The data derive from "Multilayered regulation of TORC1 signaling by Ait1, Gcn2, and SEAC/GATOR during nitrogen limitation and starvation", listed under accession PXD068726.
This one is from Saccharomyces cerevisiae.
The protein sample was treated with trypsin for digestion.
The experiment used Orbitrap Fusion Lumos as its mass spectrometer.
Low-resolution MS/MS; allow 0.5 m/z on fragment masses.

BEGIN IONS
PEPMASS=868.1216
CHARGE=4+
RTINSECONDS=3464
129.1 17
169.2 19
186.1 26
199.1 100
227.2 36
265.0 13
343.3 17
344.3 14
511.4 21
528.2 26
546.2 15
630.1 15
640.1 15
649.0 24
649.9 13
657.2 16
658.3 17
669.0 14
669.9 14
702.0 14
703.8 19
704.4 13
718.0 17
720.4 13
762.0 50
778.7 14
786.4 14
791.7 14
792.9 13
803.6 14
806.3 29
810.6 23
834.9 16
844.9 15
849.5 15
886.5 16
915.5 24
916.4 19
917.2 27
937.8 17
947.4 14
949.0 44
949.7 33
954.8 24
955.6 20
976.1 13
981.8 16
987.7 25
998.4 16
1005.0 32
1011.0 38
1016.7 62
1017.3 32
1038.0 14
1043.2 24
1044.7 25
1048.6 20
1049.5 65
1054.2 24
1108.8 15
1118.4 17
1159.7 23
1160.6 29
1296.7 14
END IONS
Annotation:
y3 +PAR 343.3
y5 +GK 528.2
y6 +E 657.2
y7 +E 786.4
y8 +E 915.5
y9 +E 1044.7
y10 +D 1159.7
y19^3+ 778.7
b2 +LI 227.2
y5-NH3 511.4
y18-H3PO4^2+ 1054.2
y24-H3PO4^3+ 949.7
y27-H3PO4^3+ 1049.5
b15-H3PO4^2+ 834.9
b24-H3PO4^3+ 949.0
a2 199.1
b12-H3PO4^2+ or y11^2+ 649.0
b13^2+ or y13^2+ 762.0
y14-H3PO4^2+ or b20-H2O^3+ 803.6
y11 or b12-H3PO4 1296.7
Putative IDs:
1. LIGQNGEES[Phospho]EKEKEDT[Phospho]PEHDEEEEGKPAR [secure, 99%]
Modifications: phosphorylation on S9 and phosphorylation on T16 | Monoisotopic mass: 3468.4243 Da | Mass error: +9.5 ppm | Backbone bonds with an ion: 9 of 28 | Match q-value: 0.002 | Species: Saccharomyces cerevisiae | Neutral mass: 3468.457 Da | Order taken from the database: G3-E10, K11-H19, G25-K26, P27-R29